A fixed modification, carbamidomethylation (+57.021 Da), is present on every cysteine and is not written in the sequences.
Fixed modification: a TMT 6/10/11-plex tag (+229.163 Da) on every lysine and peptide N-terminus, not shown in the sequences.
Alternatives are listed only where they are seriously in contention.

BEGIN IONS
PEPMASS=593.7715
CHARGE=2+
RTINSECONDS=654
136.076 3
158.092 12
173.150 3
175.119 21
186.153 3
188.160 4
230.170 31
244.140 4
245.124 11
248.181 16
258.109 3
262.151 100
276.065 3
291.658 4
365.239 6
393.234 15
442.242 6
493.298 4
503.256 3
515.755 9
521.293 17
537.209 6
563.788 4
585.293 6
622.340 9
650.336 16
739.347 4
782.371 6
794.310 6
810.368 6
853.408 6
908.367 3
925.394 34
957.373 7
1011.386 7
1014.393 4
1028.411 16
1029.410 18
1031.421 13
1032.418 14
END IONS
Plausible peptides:
  YQECDSR (very strong)
Chemical formula: C45[13C]4H76N13[15N]O18S
Calculated mass: 1185.5287 Da
Mass error: -0.2 ppm
Bonds covered: 6 of 6
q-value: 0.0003
Source protein: Glutamate receptor ionotropic, NMDA 1 (Grin1, P35439)
Observed mass: 1185.528 Da
Order not fixed by the main ion series: none
Annotated peaks: [(262.151, "y2"), (925.394, "b5"), (230.170, "tag ion"), (175.119, "y1"), (521.293, "b2"), (650.336, "b3"), (393.234, "b1"), (158.092, "y1-NH3"), (245.124, "y2-NH3"), (622.340, "a3"), (365.239, "a1"), (537.209, "y4"), (794.310, "y6"), (782.371, "a4"), (810.368, "b4"), (244.140, "y2-H2O"), (493.298, "a2"), (258.109, "internal QE"), (908.367, "b5-NH3"), (276.065, "internal CD"), (136.076, "immonium Y")]

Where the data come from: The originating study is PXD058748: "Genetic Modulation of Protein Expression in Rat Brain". The biological source of the sample is Rattus norvegicus. Sample conditions: material: whole brain. Peptides were produced with trypsin as the protease. The instrument was Orbitrap Fusion, and the fragmentation method was HCD.